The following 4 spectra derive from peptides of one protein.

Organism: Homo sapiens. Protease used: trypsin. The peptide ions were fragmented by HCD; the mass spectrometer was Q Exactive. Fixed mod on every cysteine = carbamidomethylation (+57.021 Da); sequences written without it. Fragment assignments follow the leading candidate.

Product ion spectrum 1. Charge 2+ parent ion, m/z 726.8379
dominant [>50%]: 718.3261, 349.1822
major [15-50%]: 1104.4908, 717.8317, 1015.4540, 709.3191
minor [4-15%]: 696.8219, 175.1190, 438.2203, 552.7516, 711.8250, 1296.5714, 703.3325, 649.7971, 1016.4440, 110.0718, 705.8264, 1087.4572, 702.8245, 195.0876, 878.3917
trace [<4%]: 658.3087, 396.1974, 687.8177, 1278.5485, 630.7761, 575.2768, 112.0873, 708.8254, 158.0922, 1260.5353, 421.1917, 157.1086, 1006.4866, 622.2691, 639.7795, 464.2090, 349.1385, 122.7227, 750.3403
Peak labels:
175.12	y1
349.18	y3
464.21	y4
622.27	y6
750.34	y7
878.39	y8
1015.45	y9
658.31	y12^2
195.09	b2
438.22	b4
575.28	b5
703.33	b6
1104.49	b10
552.75	b10^2
1278.55	b12
639.78	b12^2
157.11	y1-18
158.09	y1-17
649.80	y12-17^2
421.19	b4-17
1087.46	b10-17
1260.54	b12-18
630.78	b12-18^2
717.83	parent-18^2
718.33	parent-17^2
110.07	H immonium
112.09	R-17 immonium
ID: HGSRHQQSADSSR (firm, 99%)

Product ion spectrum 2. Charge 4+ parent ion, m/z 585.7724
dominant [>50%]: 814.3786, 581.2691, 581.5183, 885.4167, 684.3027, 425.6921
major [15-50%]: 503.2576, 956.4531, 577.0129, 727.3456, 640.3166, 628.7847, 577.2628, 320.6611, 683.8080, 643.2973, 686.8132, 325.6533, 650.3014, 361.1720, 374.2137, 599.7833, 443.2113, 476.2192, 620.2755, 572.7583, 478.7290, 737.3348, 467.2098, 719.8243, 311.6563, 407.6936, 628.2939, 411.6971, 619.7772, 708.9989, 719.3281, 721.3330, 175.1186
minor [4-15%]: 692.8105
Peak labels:
175.12	y1
374.21	y3
503.26	y4
640.32	y5
320.66	y5^2
727.35	y6
814.38	y7
407.69	y7^2
885.42	y8
443.21	y8^2
956.45	y9
478.73	y9^2
599.78	y12^2
643.30	y13^2
686.81	y14^2
737.33	y15^2
709.00	y21^3
628.78	b13^2
692.81	b14^2
311.66	y5-18^2
650.30	b6-17
325.65	b6-17^2
721.33	b7-17
361.17	b7-17^2
425.69	b8-17^2
476.22	b9-17^2
619.78	b13-18^2
620.28	b13-17^2
683.81	b14-18^2
684.30	b14-17^2
719.33	b15-18^2
719.82	b15-17^2
581.27	parent-18^4
581.52	parent-17^4
ID: QSGTRHAETSSGGQAASSHEQAR (firm, 99%)

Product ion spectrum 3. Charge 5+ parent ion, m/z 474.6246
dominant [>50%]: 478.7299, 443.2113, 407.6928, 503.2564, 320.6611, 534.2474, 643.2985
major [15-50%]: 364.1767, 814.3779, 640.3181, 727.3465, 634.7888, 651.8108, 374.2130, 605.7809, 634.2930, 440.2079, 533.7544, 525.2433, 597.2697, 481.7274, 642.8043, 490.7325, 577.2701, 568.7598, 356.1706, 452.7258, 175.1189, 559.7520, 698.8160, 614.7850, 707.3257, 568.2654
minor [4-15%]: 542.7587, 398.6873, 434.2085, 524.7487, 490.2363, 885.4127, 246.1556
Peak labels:
175.12	y1
246.16	y2
374.21	y3
503.26	y4
640.32	y5
320.66	y5^2
727.35	y6
364.18	y6^2
814.38	y7
407.69	y7^2
885.41	y8
443.21	y8^2
478.73	y9^2
568.27	y17^3
542.76	b10^2
614.79	b12^2
643.30	b13^2
707.33	b14^2
577.27	b18^3
398.69	y7-18^2
434.21	y8-18^2
440.21	b8-17^2
490.24	b9-18^2
490.73	b9-17^2
533.75	b10-18^2
534.25	b10-17^2
605.78	b12-18^2
634.29	b13-18^2
634.79	b13-17^2
698.82	b14-17^2
ID: QSGTRHTQTSSGGQAASSHEQAR (firm, 99%)

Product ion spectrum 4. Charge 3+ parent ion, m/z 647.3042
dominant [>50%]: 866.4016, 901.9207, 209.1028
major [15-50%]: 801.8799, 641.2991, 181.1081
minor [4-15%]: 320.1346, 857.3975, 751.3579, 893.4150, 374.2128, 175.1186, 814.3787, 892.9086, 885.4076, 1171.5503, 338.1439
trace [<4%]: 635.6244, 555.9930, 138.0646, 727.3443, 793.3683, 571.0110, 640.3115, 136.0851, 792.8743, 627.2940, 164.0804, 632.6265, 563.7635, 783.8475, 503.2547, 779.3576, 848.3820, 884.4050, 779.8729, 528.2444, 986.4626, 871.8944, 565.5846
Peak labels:
175.12	y1
374.21	y3
503.25	y4
640.31	y5
727.34	y6
814.38	y7
885.41	y8
986.46	y9
1171.55	y11
751.36	y14^2
801.88	y15^2
866.40	y16^2
901.92	y17^2
209.10	b2
338.14	b3
528.24	b10^2
563.76	b11^2
783.85	b15^2
792.87	y15-18^2
793.37	y15-17^2
857.40	y16-18^2
892.91	y17-18^2
893.42	y17-17^2
320.13	b3-18
181.11	a2
641.30	parent-18^3
ID: HAETSSRGQTASSHEQAR (firm, 99%)

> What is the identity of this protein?
Filaggrin (FLG, P20930).